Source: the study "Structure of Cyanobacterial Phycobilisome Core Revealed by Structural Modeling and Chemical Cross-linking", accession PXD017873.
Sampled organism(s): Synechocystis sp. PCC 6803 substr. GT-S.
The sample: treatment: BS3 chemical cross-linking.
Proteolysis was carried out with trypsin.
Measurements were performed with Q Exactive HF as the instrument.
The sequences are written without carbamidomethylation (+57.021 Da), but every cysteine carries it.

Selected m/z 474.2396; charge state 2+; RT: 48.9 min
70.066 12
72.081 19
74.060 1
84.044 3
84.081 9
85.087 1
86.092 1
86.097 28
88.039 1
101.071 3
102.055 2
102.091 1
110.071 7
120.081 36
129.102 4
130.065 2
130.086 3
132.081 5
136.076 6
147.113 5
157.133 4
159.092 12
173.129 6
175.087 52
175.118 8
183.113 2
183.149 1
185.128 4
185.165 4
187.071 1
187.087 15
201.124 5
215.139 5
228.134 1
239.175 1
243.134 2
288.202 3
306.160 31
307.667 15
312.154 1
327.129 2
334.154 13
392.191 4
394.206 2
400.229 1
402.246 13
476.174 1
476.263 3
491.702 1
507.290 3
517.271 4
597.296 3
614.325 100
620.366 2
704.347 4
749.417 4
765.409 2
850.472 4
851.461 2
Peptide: FWPDNIR
Est. probability: 0.99
Chemical formula: C45H62N12O11; Monoisotopic mass: 946.4661 Da; Explained intensity: 58%; Bonds covered: 5 of 6; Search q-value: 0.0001; Taxon: Synechocystis sp.; Measured neutral mass: 946.465 Da
Fragment assignments: 614.33: y5 | 120.08: F immonium | 306.16: a2 | 86.10: L/I immonium | 307.67: y5²⁺ | 334.15: b2 | 402.25: y3 | 70.07: P immonium | 159.09: W immonium | 175.12: y1 | 517.27: y4 | 392.19: y6-NH3²⁺ | 288.20: y2 | 597.30: y5-NH3 | 327.13: int PDN | 228.13: int NI | 88.04: D immonium